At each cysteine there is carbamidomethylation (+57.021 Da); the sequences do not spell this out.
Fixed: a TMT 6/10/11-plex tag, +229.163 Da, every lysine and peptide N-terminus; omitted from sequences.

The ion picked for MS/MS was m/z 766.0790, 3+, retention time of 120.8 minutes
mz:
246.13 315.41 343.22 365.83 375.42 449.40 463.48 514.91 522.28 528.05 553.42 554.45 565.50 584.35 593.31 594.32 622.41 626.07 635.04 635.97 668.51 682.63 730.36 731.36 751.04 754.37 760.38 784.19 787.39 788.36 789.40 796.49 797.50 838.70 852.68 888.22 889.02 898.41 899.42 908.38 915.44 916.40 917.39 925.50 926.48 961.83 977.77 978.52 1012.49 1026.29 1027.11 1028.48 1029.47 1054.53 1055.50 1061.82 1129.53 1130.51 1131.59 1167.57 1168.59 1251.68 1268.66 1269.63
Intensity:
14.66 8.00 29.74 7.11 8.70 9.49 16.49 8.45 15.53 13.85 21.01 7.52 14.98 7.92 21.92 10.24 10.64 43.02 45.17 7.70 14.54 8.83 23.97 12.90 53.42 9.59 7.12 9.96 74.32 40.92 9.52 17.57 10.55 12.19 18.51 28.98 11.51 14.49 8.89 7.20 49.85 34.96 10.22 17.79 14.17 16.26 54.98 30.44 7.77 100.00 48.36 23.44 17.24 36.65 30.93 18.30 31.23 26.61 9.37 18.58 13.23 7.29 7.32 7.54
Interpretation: IPLS[Formyl]QEEITLQGHAFEAR
Probability correct: 90%
Alternative assignments: none in contention
Modified residues: formylation on S4 | Chemical formula: C99[13C]4H163N26[15N]O32 | Mass error: +3.9 ppm | Share of listed intensity explained: 81% | Backbone bonds with an ion: 16 of 17 | Protein's organism: Homo sapiens | Observed mass: 2295.215 Da
Assigned peaks: 246.13 = y2, 343.22 = b1, 365.83 = y6++, 514.91 = y9++, 522.28 = y4, 553.42 = b3, 554.45 = b3 iso1, 565.50 = y10++, 584.35 = b8++, 593.31 = y5, 594.32 = y5 iso1, 626.07 = b9-H2O++, 635.04 = b9++, 668.51 = b4, 730.36 = y6, 731.36 = y6 iso1, 751.04 = y13++, 760.38 = precursor-H2O+++, 784.19 = b12++, 787.39 = y7, 788.36 = y7 iso1, 796.49 = b5, 797.50 = b5 iso1, 852.68 = b13++, 888.22 = b14++, 898.41 = y8-NH3, 899.42 = y8-NH3 iso1, 908.38 = b6-NH3, 915.44 = y8, 916.40 = y8 iso1, 925.50 = b6, 961.83 = b15++, 977.77 = y17++, 1026.29 = b16++, 1028.48 = y9, 1029.47 = y9 iso1, 1054.53 = b7, 1055.50 = b7 iso1, 1061.82 = b17++, 1129.53 = y10, 1130.51 = y10 iso1, 1167.57 = b8, 1168.59 = b8 iso1, 1251.68 = b9-NH3, 1268.66 = b9

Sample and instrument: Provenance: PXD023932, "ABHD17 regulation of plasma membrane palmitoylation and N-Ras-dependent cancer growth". Organism: Homo sapiens. Conditions of this sample: strain: OCI-AML3; material: cells. Proteins were subjected to digestion with trypsin. Which fragmentation method? CID. The fragment scans are low resolution (about ±0.5 m/z).